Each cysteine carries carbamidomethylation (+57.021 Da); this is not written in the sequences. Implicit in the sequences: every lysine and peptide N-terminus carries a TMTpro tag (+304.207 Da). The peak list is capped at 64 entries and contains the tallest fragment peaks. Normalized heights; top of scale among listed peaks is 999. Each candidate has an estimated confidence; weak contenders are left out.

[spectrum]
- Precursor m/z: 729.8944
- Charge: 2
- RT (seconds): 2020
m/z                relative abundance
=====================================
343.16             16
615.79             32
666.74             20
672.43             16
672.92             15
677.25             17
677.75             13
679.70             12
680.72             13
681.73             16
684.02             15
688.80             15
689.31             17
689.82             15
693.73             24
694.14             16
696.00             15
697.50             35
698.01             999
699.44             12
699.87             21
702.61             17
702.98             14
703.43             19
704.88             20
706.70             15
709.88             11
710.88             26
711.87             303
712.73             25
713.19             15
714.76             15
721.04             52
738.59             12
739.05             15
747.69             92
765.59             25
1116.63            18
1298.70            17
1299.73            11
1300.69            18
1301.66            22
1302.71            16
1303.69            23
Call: GGGSAM[+15.9949]VVHPAR
Reliability: 60%
Annotation: p-H2O 2+ (721.04)

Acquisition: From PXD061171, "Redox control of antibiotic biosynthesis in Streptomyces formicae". The sample comes from Streptomyces formicae. Experimental condition: material: whole-cell biomass; medium: SFM agar; time: 5 days growth. The digestion used trypsin. Instrument: Orbitrap Eclipse (fragmentation by CID). Low-resolution MS/MS; allow 0.5 m/z on fragment masses.